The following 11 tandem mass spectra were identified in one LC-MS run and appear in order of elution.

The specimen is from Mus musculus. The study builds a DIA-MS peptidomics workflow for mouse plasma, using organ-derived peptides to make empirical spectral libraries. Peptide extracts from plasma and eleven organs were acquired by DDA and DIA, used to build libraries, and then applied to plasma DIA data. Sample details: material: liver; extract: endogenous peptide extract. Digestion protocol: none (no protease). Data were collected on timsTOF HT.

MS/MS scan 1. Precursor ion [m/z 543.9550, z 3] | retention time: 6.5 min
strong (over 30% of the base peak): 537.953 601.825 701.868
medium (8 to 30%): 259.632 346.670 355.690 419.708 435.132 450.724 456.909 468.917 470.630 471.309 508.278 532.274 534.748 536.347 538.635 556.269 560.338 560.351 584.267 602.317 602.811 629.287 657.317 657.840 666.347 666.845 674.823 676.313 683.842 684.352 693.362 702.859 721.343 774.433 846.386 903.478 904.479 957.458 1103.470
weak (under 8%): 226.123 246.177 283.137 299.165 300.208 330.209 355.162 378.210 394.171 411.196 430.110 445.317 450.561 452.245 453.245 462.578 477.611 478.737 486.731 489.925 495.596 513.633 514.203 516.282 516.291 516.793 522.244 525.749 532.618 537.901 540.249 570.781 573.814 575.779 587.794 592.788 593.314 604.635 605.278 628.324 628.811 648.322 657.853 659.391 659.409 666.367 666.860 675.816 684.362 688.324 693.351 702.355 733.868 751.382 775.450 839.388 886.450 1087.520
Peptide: QVAEGNKEDVDKAVK
Estimated confidence: 99%
Mass error: +3.8 ppm
Bonds covered: 12 of 14
Organism: Mus musculus
Labelled peaks: {"701.868": "y13++", "537.953": "precursor-H2O+++", "601.825": "y11++", "683.842": "b13-H2O++", "774.433": "y7", "666.347": "y12++", "657.840": "y12-NH3++", "560.338": "y5", "657.317": "b12++", "419.708": "b8-H2O++", "584.267": "b11-H2O++", "903.478": "y8", "411.196": "b4-NH3", "659.409": "y6", "299.165": "b3", "693.351": "y13-NH3++", "516.291": "y9++", "516.793": "y9++ 13C", "733.868": "b14-NH3++", "751.382": "y14++", "648.322": "b12-H2O++", "246.177": "y2", "330.209": "y6++", "593.314": "y11-NH3++", "445.317": "y4", "452.245": "y8++", "839.388": "b8-NH3", "886.450": "y8-NH3"}

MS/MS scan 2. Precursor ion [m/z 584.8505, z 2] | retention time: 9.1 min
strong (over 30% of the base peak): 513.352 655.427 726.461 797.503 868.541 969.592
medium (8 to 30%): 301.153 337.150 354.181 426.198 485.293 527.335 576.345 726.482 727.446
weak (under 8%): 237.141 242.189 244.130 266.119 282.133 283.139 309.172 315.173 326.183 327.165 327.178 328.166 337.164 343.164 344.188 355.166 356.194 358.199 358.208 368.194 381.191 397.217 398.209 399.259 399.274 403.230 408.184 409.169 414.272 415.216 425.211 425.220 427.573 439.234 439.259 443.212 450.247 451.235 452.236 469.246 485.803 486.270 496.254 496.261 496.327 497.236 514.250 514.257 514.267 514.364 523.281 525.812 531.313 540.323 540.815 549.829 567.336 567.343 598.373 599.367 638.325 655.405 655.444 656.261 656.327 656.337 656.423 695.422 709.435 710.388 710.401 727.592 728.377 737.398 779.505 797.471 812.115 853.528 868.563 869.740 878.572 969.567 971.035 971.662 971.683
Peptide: AQTAAAAAPRIK
Estimated confidence: 90%
Mass error: +12.0 ppm
Bonds covered: 6 of 11
Organism: Mus musculus
Labelled peaks: {"655.427": "y6", "726.461": "y7", "797.503": "y8", "868.541": "y9", "969.592": "y10", "513.352": "y4", "485.293": "y10++", "301.153": "b3", "354.181": "b4-H2O", "426.198": "b5-NH3", "514.267": "b6", "540.323": "y11-H2O++", "540.815": "y11-NH3++", "486.270": "a6", "242.189": "y2-H2O", "355.166": "b4-NH3", "399.259": "y8++", "496.327": "y4-NH3", "399.274": "y3-NH3", "283.139": "b3-H2O", "244.130": "int. TAA", "709.435": "y7-NH3", "497.236": "b6-NH3", "656.337": "b8", "425.211": "b5-H2O", "638.325": "b8-H2O", "496.254": "b6-H2O"}

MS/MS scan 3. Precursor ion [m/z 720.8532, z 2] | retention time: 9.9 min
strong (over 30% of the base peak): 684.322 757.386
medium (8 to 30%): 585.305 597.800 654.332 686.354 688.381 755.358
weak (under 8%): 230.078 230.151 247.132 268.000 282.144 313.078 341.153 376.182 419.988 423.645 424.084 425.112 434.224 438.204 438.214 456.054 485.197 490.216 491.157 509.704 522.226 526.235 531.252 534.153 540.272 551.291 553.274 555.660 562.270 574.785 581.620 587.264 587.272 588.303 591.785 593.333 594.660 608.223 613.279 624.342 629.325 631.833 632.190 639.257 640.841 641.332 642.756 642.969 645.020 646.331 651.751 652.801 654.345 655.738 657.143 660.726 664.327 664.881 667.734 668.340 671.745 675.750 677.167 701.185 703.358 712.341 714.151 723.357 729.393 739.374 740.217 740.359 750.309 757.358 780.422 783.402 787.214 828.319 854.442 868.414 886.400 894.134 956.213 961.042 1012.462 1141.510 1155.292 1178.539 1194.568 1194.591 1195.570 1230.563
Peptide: ATKQQEAPPGGEID
Estimated confidence: 99%
Mass error: +1.8 ppm
Bonds covered: 7 of 13
Labelled peaks: {"684.322": "y7", "757.386": "b7", "686.354": "b6", "597.800": "b12++", "654.332": "b13++", "755.358": "y8", "739.374": "b7-H2O", "712.341": "precursor-NH3++", "247.132": "y2", "854.442": "b8", "729.393": "a7", "540.272": "b5-NH3", "668.340": "b6-H2O", "1012.462": "y10", "587.264": "y6", "740.359": "b7-NH3", "490.216": "y5", "1194.568": "b12", "230.151": "int. TK"}

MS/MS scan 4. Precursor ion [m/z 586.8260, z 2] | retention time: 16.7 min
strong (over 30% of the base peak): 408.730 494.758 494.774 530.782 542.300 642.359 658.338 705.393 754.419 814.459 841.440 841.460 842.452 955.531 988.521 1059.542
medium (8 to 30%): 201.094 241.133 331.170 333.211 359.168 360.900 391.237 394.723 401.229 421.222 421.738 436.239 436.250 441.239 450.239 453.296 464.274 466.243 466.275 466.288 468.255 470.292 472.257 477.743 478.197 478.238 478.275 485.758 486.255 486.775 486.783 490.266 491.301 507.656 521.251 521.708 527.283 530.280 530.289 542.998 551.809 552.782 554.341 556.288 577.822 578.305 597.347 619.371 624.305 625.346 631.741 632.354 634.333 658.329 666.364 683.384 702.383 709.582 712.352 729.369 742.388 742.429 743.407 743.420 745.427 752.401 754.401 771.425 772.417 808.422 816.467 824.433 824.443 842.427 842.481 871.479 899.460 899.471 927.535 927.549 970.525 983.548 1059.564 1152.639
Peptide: LAFSAKSHIQA
Estimated confidence: 99%
Mass error: +2.1 ppm
Bonds covered: 9 of 10
Organism: Mus musculus
Labelled peaks: {"754.419": "y7", "494.758": "y9++", "988.521": "y9", "841.460": "y8", "705.393": "b7", "542.300": "b10++", "842.452": "b8", "955.531": "b9", "814.459": "a8", "530.782": "y10++ 13C", "530.280": "y10++", "683.384": "y6", "486.255": "y9-NH3++", "478.275": "b9++", "577.822": "precursor-H2O++", "824.443": "b8-H2O", "485.758": "y9-H2O++", "421.738": "b8++", "468.255": "y4", "1059.564": "y10", "466.275": "int. KSHI", "824.433": "y8-NH3", "666.364": "y6-NH3", "927.535": "a9", "466.243": "int. SHIQ", "472.257": "b5-H2O", "970.525": "y9-H2O", "578.305": "precursor-NH3++", "421.222": "y8++", "490.266": "b5"}

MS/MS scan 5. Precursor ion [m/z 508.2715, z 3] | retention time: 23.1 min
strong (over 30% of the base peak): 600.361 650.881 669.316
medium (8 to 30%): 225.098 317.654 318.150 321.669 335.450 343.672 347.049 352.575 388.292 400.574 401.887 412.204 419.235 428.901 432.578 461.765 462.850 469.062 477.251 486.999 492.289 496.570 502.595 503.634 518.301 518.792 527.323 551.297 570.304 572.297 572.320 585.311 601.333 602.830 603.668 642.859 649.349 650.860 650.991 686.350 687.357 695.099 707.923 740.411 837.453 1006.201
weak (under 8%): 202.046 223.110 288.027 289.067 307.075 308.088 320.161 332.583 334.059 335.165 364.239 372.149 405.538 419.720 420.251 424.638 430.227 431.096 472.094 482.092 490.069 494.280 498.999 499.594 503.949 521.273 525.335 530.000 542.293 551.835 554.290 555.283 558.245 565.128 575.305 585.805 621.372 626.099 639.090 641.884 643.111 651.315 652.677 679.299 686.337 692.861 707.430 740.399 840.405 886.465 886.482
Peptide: KKEADNPGILHPFG
Estimated confidence: 99%
Mass error: -0.9 ppm
Bonds covered: 7 of 13
Organism: Mus musculus
Labelled peaks: {"669.316": "b6-NH3", "740.411": "y7", "570.304": "y5", "572.297": "b5", "412.204": "b8-NH3++", "837.453": "y8", "477.251": "b9++", "419.235": "y8++", "502.595": "precursor-NH3+++", "686.350": "b6", "343.672": "b6++", "650.860": "b12++", "335.165": "b6-NH3++", "320.161": "y3", "555.283": "b5-NH3", "554.290": "b5-H2O", "840.405": "b8", "223.110": "y2"}

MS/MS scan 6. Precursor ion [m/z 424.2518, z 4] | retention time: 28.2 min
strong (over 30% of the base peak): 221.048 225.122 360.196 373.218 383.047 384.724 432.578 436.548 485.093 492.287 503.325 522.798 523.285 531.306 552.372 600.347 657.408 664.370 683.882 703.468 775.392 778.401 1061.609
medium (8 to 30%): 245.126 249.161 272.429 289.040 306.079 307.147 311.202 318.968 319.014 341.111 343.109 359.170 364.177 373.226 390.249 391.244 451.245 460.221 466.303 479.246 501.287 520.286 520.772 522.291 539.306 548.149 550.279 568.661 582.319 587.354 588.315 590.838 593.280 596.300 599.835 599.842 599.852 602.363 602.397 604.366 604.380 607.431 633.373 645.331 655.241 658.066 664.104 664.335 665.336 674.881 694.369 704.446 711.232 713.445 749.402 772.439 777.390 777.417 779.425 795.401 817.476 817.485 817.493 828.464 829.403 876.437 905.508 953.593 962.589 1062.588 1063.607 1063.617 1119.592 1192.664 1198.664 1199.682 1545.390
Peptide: LTLAPHPFNVTISKR
Estimated confidence: 99%
Mass error: +6.2 ppm
Bonds covered: 8 of 14
Organism: Mus musculus
Labelled peaks: {"503.325": "y4", "1061.609": "y9", "683.882": "y12++", "373.218": "y3-NH3", "432.578": "y11+++", "531.306": "y9++", "522.798": "y9-NH3++", "359.170": "int. PFN", "593.280": "int. PHPFN", "1198.664": "y10", "390.249": "y3", "674.881": "y12-H2O++", "599.835": "y10++", "590.838": "y10-H2O++", "633.373": "b6", "604.380": "y5", "587.354": "y5-NH3", "817.493": "y7"}

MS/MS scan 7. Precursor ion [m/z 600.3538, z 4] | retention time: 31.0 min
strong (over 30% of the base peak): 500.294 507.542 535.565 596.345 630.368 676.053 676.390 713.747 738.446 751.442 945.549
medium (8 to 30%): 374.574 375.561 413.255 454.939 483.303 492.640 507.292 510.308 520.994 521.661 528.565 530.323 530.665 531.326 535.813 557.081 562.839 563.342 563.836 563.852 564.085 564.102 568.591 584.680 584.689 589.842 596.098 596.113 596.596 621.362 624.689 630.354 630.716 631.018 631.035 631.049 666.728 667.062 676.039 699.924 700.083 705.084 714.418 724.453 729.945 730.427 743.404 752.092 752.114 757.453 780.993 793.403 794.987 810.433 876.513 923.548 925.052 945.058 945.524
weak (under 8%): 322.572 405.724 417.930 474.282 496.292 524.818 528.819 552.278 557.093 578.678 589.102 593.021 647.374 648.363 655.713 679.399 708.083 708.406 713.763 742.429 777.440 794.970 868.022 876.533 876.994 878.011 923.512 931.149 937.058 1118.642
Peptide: (+42.01)-AEARKRRELLPLIYHHLLQ
Estimated confidence: 90%
Mass error: +4.3 ppm
Bonds covered: 8 of 18
Organism: Mus musculus
Labelled peaks: {"676.390": "b16+++ 13C", "713.747": "b17+++", "738.446": "b12++", "751.442": "b18+++", "676.053": "b16+++", "630.368": "b15+++", "810.433": "y6", "794.987": "b13++", "876.513": "b14++", "492.640": "b12+++", "596.098": "precursor-NH3++++", "584.680": "b14+++", "454.939": "b11+++", "510.308": "y4", "729.945": "b12-NH3++", "945.058": "b15++", "793.403": "y6-NH3", "530.323": "b13+++", "647.374": "y5", "923.512": "y7", "405.724": "y6++"}

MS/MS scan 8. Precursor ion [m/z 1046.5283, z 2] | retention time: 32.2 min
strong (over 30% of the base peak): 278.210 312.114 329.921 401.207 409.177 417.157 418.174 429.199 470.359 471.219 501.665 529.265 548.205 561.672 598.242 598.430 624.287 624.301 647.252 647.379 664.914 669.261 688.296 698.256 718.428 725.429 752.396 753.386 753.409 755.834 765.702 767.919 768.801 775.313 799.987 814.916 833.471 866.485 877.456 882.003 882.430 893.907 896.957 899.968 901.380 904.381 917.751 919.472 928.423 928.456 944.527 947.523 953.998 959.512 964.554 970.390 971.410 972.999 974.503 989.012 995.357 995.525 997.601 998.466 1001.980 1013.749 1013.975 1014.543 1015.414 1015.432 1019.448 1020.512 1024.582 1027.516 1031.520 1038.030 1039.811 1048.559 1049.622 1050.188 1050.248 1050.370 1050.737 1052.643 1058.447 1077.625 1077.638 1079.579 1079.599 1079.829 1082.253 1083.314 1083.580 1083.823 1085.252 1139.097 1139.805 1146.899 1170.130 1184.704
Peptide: DALEEEDNVLVLKKSNFE
Estimated confidence: 90%
Mass error: +2.3 ppm
Bonds covered: 10 of 17
Organism: Mus musculus
Labelled peaks: {"1038.030": "precursor-NH3++", "624.301": "y5", "1015.414": "b9", "429.199": "b4", "896.957": "y15++", "752.396": "y6", "669.261": "b6-H2O", "972.999": "b17++", "401.207": "a4", "989.012": "y17++", "1077.625": "y9", "409.177": "y3", "964.554": "y8", "767.919": "y13++", "947.523": "y8-NH3"}

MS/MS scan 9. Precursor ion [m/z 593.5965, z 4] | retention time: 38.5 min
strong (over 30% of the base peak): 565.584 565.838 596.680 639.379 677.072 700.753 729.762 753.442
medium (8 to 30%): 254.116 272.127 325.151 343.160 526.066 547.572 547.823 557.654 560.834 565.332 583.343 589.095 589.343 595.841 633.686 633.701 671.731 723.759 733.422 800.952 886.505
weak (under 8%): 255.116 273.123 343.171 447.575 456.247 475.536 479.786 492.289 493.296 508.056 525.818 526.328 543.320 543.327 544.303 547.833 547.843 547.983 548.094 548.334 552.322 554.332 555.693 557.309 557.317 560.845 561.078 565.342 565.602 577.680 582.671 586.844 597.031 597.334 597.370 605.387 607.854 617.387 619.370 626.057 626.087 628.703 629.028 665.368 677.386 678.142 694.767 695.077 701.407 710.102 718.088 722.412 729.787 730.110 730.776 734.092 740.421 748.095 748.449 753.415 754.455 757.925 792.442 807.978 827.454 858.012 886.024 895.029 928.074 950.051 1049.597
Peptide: (+42.01)-AASAIKGLSALRSSTGRPIAFVR
Estimated confidence: 99%
Mass error: +3.1 ppm
Bonds covered: 14 of 22
Organism: Mus musculus
Labelled peaks: {"639.379": "y18+++", "677.072": "y19+++", "596.680": "y17+++", "729.762": "y21+++", "700.753": "y20+++", "565.584": "y22++++ 13C", "753.442": "y22+++", "565.838": "y22++++ 13C2", "565.332": "y22++++", "547.823": "y21++++ 13C", "325.151": "b4-H2O", "547.572": "y21++++", "589.343": "precursor-NH3++++", "343.160": "b4", "254.116": "b3-H2O", "800.952": "y15-NH3++", "526.066": "y20++++ 13C", "589.095": "precursor-H2O++++", "595.841": "y11++", "557.654": "b17+++ 13C", "272.127": "b3", "525.818": "y20++++", "577.680": "y16+++", "665.368": "y12-NH3++", "456.247": "b5", "557.317": "b17+++", "950.051": "y18-NH3++", "492.289": "y4", "605.387": "y5", "754.455": "b8", "552.322": "y10++", "543.320": "y10-H2O++", "1049.597": "b21++"}

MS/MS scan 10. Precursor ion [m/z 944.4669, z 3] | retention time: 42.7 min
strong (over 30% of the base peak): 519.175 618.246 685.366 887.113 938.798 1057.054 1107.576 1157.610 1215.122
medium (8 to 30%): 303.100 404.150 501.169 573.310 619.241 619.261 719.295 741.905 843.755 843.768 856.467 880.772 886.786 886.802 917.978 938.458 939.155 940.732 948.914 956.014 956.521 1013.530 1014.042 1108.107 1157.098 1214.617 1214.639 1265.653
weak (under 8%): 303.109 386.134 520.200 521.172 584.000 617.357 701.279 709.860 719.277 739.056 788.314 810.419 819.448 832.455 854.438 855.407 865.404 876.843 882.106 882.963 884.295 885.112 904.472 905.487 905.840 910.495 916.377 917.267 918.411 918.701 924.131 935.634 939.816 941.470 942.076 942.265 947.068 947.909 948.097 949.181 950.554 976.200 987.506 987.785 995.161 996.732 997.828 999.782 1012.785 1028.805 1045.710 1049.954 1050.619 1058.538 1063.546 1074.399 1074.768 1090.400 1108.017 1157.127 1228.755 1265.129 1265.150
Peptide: (+42.01)-METDVTSDTVEVLPQHKFDLRSLE
Estimated confidence: 90%
Mass error: +3.3 ppm
Bonds covered: 11 of 23
Organism: Mus musculus
Labelled peaks: {"1107.576": "y19++", "519.175": "b4", "1057.054": "y18++", "618.246": "b5", "685.366": "y11++", "1215.122": "y21++ 13C", "938.798": "precursor-NH3+++", "1157.098": "y20++", "501.169": "b4-H2O", "741.905": "y12++", "843.768": "y22+++", "956.521": "y16++ 13C", "1265.653": "y22++ 13C", "404.150": "b3", "1214.617": "y21++", "719.295": "b6", "303.100": "b2", "938.458": "precursor-H2O+++", "1013.530": "y17++", "956.014": "y16++", "701.279": "b6-H2O", "386.134": "b3-H2O", "905.487": "y15++", "1265.150": "y22++", "617.357": "y5", "788.314": "b7-H2O", "1108.017": "b19++"}

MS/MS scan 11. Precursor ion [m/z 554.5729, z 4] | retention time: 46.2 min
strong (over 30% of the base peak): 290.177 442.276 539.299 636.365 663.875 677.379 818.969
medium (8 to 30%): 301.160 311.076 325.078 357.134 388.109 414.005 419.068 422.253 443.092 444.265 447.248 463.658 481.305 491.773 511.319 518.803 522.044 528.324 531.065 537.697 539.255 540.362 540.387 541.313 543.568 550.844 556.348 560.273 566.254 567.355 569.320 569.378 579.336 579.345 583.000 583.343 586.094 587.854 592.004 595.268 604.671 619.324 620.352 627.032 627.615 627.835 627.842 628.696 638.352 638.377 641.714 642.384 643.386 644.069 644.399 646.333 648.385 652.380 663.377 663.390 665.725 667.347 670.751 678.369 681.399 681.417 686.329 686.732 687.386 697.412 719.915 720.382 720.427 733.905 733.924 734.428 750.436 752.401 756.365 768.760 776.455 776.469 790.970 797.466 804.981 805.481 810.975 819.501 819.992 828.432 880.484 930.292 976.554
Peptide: (+42.01)-MNLTRAGARLQVLLGHLGRP
Estimated confidence: 90%
Mass error: +4.2 ppm
Bonds covered: 8 of 19
Organism: Mus musculus
Labelled peaks: {"818.969": "b15++", "442.276": "y4", "290.177": "y5++", "636.365": "y6", "677.379": "b12++", "592.004": "b16+++", "579.336": "y5", "643.386": "y18+++", "627.842": "b11++", "481.305": "y9++", "733.924": "b13++", "681.399": "y19+++", "619.324": "y6-NH3"}